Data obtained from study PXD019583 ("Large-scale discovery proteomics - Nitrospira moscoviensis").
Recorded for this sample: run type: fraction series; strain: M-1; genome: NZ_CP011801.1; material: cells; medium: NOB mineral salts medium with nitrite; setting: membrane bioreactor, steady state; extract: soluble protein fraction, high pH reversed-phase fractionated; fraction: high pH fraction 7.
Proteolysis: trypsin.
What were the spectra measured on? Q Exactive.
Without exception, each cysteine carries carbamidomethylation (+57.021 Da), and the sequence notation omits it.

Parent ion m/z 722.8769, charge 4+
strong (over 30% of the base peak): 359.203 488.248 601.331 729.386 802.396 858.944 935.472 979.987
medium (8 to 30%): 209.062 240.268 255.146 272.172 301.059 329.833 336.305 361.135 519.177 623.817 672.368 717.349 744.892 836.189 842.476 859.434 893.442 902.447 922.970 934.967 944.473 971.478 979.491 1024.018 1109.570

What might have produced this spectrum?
{"SDGTPWRPIVHIEDISTAAIGALESPR": "high"}

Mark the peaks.
729.386 -> y7 | 802.396 -> b14²⁺ | 488.248 -> y4 | 359.203 -> y3 | 601.331 -> y5 | 979.987 -> b18-NH3²⁺ | 858.944 -> b15²⁺ | 944.473 -> b17-NH3²⁺ | 979.491 -> b18-H2O²⁺ | 672.368 -> y6 | 623.817 -> b11²⁺ | 893.442 -> b16-H2O²⁺ | 902.447 -> b16²⁺ | 1024.018 -> b19²⁺ | 255.146 -> y2-NH3 | 842.476 -> y8 | 272.172 -> y2 | 361.135 -> b4 | 744.892 -> b13²⁺ | 1109.570 -> b10

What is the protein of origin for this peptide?
NAD-dependent epimerase/dehydratase (NITMOv2_3409, A0A0K2GFS2), residues 198 to 224.

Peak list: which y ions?
y2, y3, y4, y5, y6, y7 and y8.

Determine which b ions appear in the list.
b4, b10, b11, b13, b14, b15, b16 and b19.

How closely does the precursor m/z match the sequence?
From the calculated m/z, 722.8780, an error of -1.5 ppm follows.